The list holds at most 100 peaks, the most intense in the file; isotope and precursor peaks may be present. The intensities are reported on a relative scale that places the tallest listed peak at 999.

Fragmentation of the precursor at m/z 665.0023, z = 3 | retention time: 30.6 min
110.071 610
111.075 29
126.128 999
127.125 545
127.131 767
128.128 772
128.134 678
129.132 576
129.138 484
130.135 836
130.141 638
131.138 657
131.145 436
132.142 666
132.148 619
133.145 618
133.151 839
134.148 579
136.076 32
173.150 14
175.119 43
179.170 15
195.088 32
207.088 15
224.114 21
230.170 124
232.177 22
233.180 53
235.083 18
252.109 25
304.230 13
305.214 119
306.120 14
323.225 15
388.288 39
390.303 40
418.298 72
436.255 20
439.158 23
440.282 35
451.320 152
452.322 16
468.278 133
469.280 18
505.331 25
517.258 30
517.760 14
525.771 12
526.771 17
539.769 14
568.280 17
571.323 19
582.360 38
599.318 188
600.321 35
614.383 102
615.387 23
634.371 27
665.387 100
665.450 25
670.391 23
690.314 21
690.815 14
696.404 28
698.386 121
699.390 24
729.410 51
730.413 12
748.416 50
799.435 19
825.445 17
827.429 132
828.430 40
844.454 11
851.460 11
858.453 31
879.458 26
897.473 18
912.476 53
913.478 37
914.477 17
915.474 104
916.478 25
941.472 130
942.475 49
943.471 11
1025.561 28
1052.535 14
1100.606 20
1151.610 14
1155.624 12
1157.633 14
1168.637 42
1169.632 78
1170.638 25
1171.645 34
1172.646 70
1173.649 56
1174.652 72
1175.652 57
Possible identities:
* [TMTpro]-YMVENHGEDYK[TMTpro] [99%]
PTMs: a TMTpro tag on the N-terminus and a TMTpro tag on K11
Precursor mass error: -2.9 ppm
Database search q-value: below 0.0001
Organism: Homo sapiens
Ion assignments:
m/z 110.071: H immonium
m/z 111.075: H immonium M+1
m/z 126.128: reporter ion
m/z 127.125: reporter ion
m/z 127.131: reporter ion
m/z 128.128: reporter ion
m/z 128.134: reporter ion
m/z 129.132: reporter ion
m/z 129.138: reporter ion
m/z 130.135: reporter ion
m/z 130.141: reporter ion
m/z 131.138: reporter ion
m/z 131.145: reporter ion
m/z 132.142: reporter ion
m/z 132.148: reporter ion
m/z 133.145: reporter ion
m/z 133.151: reporter ion
m/z 134.148: reporter ion
m/z 136.076: Y immonium
m/z 195.088: int. HG
m/z 224.114: int. NH-CO
m/z 252.109: int. NH
m/z 305.214: cleaved tag
m/z 439.158: int. HGED
m/z 440.282: a1
m/z 451.320: y1
m/z 452.322: y1 M+1
m/z 468.278: b1
m/z 469.280: b1 M+1
m/z 526.771: y6++
m/z 539.769: b6++
m/z 568.280: b7++
m/z 571.323: a2
m/z 599.318: b2
m/z 600.321: b2 M+1
m/z 614.383: y2
m/z 615.387: y2 M+1
m/z 670.391: a3
m/z 690.314: b9++
m/z 690.815: b9++ M+1
m/z 698.386: b3
m/z 699.390: b3 M+1
m/z 729.410: y3
m/z 730.413: y3 M+1
m/z 799.435: a4
m/z 827.429: b4
m/z 828.430: b4 M+1
m/z 858.453: y4
m/z 913.478: a5
m/z 914.477: a5 M+1
m/z 915.474: y5
m/z 916.478: y5 M+1
m/z 941.472: b5
m/z 942.475: b5 M+1
m/z 943.471: b5 M+2
m/z 1052.535: y6

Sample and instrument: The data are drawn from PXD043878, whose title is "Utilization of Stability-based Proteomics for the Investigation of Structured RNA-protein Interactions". This sample is of Homo sapiens origin. Experimental condition: strain: LNCaP; material: nuclear lysate. The digest was prepared with trypsin. MS/MS on Orbitrap Exploris 480, fragmentation by HCD.